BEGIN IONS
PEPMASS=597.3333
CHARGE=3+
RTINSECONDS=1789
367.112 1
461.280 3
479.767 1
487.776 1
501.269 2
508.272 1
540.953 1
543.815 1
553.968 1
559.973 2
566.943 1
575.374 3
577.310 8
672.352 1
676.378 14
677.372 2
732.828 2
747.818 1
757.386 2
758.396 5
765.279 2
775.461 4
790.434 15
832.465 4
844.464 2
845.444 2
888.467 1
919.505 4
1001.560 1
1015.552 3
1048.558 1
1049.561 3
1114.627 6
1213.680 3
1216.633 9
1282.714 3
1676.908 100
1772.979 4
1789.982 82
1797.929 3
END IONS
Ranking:
- LPLLHPAESGVVSLETK, probability 99%
Modified residues: none; Molecular formula: C81H136N20O25; Monoisotopic mass: 1788.9985 Da; Error: -11.4 ppm; Matched intensity: 85%; Bonds covered: 9 of 16; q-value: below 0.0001; Protein match: Double-strand-break repair protein rad21 (PDIGIT_LOCUS7648, A0A9W4UGI2); Taxon: Periconia digitata; Observed mass: 1788.978 Da; Residues whose order the peaks leave open: L3-H5, P6-A7, S13-K17
Fragment annotation:
mz,ion
577.31,y5
676.38,y6
775.46,y7
832.47,y8
919.51,y9
1048.56,y10
1216.63,y12
790.43,y15++
1676.91,y16
479.77,b9++
1015.55,b10
508.27,b10++
1114.63,b11
1213.68,b12
1282.71,b13-H2O
1789.98,parent
461.28,int. PLLH

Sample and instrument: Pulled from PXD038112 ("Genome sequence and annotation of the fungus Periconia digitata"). Sample organism: Periconia digitata. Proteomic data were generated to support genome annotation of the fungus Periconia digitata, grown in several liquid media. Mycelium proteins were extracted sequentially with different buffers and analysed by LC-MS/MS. The sample: strain: Y3 (CNCM I-4278); material: mycelium. Digestion enzyme: trypsin. The experiment used timsTOF Pro as its mass spectrometer.